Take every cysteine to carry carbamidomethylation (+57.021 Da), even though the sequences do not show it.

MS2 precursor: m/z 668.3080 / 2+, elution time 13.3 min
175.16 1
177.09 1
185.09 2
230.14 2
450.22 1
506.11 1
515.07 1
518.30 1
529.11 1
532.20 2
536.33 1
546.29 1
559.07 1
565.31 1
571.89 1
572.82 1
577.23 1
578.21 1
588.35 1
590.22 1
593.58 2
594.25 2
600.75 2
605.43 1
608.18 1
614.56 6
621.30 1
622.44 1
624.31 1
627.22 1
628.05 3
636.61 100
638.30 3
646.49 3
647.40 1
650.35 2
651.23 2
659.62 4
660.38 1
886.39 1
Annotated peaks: -
Peptide: unidentified

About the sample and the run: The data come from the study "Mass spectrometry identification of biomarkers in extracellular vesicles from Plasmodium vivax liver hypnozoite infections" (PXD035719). Recorded for this sample: material: plasma extracellular vesicles. Protein cleavage by trypsin. Spectra from Orbitrap Fusion Lumos, fragmentation method HCD. Fragments were measured at unit resolution, so match them within 0.5 m/z.